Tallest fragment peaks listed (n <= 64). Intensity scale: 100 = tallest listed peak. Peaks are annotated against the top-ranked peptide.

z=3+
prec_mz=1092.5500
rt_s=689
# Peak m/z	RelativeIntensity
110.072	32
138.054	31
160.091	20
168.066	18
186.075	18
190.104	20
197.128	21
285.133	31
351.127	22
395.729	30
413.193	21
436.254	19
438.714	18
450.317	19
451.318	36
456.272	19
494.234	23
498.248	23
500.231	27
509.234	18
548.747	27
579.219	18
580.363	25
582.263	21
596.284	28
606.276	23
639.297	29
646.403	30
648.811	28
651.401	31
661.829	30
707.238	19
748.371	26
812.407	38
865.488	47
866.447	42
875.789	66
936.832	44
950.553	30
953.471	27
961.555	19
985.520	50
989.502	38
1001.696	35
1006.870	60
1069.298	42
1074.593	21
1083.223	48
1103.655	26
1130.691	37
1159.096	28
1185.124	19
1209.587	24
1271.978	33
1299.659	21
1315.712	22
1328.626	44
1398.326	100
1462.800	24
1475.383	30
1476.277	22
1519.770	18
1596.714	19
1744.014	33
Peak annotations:
m/z 451.32: y1
m/z 580.36: y2
m/z 651.40: y3
m/z 950.55: y6
m/z 436.25: b1
m/z 1209.59: b8
m/z 748.37: b4-NH3
Candidate peptides:
- [TMTpro]-MTNNEDSLSPTSSTLSNLELDAAEK[TMTpro] 90%
Modified residues: a TMTpro tag on the N-terminus and a TMTpro tag on K25 | Calculated monoisotopic mass: 3274.6372 Da | Cleavages seen: 6 of 24 | From protein: Myocardin-related transcription factor B (MRTFB, Q9ULH7) | Organism: Homo sapiens | Precursor neutral mass: 3274.628 Da | Order not shown by the fragments: T2-L8, S9-E19, L20-A22

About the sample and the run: The analysed material came from Homo sapiens. Experimental condition: run type: fraction series; material: spinal cord tissue; extract: high-pH reversed-phase peptide fraction; fraction: 60. Digestion of the proteins employed trypsin. The instrument in this experiment was Orbitrap Astral; ions were fragmented by HCD.